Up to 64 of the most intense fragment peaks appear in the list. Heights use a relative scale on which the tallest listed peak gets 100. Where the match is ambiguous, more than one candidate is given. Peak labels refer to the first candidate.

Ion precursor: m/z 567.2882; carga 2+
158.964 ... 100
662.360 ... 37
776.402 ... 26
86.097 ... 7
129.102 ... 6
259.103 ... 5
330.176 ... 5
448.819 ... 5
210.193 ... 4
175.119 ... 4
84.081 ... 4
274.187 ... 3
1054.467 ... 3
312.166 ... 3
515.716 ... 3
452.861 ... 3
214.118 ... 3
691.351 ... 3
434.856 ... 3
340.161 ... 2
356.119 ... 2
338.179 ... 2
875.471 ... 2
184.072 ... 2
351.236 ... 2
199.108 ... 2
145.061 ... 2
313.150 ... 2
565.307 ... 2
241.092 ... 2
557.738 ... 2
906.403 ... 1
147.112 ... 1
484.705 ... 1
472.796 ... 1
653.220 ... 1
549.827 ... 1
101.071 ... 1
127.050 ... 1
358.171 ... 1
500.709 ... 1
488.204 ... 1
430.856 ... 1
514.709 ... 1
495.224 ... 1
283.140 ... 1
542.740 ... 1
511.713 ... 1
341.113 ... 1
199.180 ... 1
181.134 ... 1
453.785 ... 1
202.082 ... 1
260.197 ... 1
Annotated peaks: 101.071 is immonium Q, 127.050 is b2-H2O+, 145.061 is b2+, 175.119 is y1+, 184.072 is b3-H2O+, 202.082 is b3+, 214.118 is int. GGV, 241.092 is b4-H2O+, 259.103 is b4+, 274.187 is y2+, 330.176 is a5+, 340.161 is b5-H2O+, 358.171 is b5+, 565.307 is y4+, 662.360 is y5+, 776.402 is y6+, 875.471 is y7+
Sequences that fit:
- GSGGVNPYQVR (confidence 99%)
Mods: none
Chemical formula: C48H76N16O16
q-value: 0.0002
Observed mass: 1132.562 Da

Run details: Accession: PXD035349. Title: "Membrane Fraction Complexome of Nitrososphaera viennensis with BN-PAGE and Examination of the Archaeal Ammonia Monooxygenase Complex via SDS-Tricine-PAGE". Material from Nitrososphaera viennensis EN76 was analysed. Recorded for this sample: strain: EN76; material: membrane fraction; medium: freshwater medium with ammonium chloride and pyruvate; setting: continuous bioreactor culture; extract: n-dodecyl-beta-D-maltoside solubilised membrane proteins, gel bands. Proteins were subjected to digestion with trypsin. Recorded on Q Exactive HF. Where isotope peaks gave a fragment's charge, it was converted to its singly charged m/z.